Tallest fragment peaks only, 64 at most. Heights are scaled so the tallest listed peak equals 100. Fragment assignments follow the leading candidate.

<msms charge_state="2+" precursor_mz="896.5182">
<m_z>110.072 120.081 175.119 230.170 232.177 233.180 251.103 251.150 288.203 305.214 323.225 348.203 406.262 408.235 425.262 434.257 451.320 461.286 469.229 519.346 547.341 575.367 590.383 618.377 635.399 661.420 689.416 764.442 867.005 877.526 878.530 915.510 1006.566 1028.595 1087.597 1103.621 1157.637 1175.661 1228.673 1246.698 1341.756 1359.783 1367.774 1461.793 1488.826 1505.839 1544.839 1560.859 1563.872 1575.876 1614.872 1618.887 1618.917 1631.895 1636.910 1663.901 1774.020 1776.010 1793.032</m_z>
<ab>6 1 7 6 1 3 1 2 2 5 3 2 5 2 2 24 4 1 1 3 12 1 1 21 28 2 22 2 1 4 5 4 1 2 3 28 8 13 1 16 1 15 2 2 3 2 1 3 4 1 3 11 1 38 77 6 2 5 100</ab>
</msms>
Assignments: y1 175.12, y2 288.20, y3 425.26, y5 635.40, y6 764.44, y7 877.53, y8 1006.57, y9 1103.62, b1 434.26, b2 547.34, b3 618.38, b4 689.42, b6 915.51, b7 1028.60, b8 1157.64, b10 1367.77, y3-NH3 408.24, y11-NH3 1228.67, y12-NH3 1341.76, a1 406.26, a2 519.35, a3 590.38, a4 661.42, int. PLH 348.20, int. PLHL 461.29, int. PELE 469.23, imm. H 110.07, whole tag 305.21
Putative IDs: {"[TMTpro]-EIAAPELEPLHLR": 0.99}
Mods: a TMTpro tag on the N-terminus
Theoretical neutral mass: 1791.0215 Da
Share of listed intensity explained: 37%
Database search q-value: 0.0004
Protein's organism: Python bivittatus
Order not shown by the fragments: P9-L10

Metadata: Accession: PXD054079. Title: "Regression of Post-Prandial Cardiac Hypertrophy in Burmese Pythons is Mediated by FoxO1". Sample from Python bivittatus. Protease used: trypsin. The mass spectrometer used for acquisition was Q Exactive HF-X. Peaks come from MaxQuant's processed lists, in which most multiply charged fragments are given as 1+.